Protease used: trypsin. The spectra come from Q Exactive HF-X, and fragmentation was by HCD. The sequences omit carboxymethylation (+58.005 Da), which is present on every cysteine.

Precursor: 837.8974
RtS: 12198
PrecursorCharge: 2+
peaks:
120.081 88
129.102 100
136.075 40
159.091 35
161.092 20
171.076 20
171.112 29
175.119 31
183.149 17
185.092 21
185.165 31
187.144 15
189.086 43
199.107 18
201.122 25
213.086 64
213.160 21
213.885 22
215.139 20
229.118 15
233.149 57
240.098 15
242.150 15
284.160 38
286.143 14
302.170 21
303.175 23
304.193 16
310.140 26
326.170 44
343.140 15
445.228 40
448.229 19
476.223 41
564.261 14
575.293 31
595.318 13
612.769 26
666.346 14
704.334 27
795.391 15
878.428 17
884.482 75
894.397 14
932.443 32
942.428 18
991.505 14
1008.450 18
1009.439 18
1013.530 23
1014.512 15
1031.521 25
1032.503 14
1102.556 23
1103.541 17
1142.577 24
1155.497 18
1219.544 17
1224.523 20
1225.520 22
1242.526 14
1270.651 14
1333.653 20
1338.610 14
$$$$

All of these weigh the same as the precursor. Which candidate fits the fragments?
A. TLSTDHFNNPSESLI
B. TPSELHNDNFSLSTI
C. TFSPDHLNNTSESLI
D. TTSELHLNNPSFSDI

TPSELHNDNFSLSTI, option B. Count of matched b and y ions: 3 for A, 7 for B, 1 for C and 0 for D.

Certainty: high, 99%
Explained peaks:
120.081,immonium F
233.149,y2
171.112,a2
612.769,b11-H2O++
1225.520,b11-NH3
302.170,y3-H2O
215.139,y2-H2O
1224.523,b11-H2O
1008.450,b9
1155.497,b10
199.107,b2
878.428,y8-H2O
1242.526,b11
1338.610,b12-NH3
286.143,b3
894.397,b8